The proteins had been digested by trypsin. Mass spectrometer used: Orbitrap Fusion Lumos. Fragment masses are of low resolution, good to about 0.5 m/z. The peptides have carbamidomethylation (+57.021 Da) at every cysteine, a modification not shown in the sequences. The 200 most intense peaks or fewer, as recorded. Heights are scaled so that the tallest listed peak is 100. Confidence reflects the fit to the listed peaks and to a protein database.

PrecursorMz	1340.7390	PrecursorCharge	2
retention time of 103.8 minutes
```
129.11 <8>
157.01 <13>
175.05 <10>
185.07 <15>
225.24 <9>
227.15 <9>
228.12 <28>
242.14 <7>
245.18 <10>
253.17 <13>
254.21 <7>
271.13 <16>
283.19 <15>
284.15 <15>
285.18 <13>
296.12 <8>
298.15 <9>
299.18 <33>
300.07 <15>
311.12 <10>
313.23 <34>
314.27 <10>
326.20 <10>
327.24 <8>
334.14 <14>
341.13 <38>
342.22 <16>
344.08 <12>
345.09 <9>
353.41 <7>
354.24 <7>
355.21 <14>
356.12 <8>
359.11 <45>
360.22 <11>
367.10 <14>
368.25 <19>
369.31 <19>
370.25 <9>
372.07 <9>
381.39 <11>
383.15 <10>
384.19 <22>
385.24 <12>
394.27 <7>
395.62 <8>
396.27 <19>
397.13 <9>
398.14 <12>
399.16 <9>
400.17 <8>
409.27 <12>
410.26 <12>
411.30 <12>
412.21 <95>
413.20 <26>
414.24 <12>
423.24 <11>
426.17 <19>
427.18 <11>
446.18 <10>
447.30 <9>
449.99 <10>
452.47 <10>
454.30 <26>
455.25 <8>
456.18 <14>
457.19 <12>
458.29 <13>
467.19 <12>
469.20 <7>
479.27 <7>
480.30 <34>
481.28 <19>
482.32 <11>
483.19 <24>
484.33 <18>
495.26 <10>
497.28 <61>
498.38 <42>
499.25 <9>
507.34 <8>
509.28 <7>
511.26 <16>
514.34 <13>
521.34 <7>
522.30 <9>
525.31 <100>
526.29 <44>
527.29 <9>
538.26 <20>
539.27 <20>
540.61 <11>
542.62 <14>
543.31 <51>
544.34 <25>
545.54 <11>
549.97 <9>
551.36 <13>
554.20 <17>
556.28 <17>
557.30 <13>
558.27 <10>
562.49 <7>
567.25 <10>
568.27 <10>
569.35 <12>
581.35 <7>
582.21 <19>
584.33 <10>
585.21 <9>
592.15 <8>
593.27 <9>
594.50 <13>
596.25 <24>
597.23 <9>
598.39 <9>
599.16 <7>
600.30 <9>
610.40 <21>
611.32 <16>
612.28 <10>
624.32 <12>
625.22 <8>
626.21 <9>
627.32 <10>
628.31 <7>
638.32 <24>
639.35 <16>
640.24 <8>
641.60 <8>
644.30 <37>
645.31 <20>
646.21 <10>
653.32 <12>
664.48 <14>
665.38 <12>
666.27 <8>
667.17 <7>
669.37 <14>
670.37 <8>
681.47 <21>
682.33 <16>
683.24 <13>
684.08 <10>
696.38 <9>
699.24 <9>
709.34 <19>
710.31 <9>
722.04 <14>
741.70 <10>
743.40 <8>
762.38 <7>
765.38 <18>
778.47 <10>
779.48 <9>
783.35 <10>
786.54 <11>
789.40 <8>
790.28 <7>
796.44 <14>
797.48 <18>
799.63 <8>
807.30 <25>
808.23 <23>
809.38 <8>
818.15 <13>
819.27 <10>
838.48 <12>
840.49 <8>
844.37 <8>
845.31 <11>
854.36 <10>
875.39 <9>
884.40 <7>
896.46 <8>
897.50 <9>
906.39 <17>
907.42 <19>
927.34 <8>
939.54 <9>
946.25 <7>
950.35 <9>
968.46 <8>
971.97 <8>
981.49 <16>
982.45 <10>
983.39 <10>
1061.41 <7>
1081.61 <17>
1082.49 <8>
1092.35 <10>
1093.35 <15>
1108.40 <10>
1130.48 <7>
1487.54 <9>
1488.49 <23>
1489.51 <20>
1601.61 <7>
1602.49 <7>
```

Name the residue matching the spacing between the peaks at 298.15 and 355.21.
Taking the difference yields 57.06, in agreement with glycine (G), residue mass 57.02.

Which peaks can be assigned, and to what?
525.31	b6
412.21	b5
497.28	a6
543.31	y5
359.11	y3
526.29	b6 13C
341.13	y3-18
644.30	y6
413.20	b5 13C
807.30	y7
544.34	y5 13C
638.32	b7
384.19	a5
610.40	a7
645.31	y6 13C
709.34	b8
906.39	y8
981.49	b11
185.07	b2
796.44	b9
355.21	b4
157.01	a2
360.22	y3 13C
982.45	b11 13C
778.47	b9-18
446.18	y4
710.31	b8 13C
298.15	b3
129.11	y1-18
789.40	y7-18
507.34	b6-18
394.27	b5-18

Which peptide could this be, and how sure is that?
{"AILGGLIASGQVLPGQIWVYTPSPDK": "very high"}

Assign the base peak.
Ion: b6. m/z: 525.31. Corresponds to the first 6 residues (AILGGL), charge 1+.

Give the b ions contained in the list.
b2, b3, b4, b5, b6, b7, b8, b9 and b11.

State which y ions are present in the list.
y3, y4, y5, y6, y7 and y8.

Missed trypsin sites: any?
No missed sites.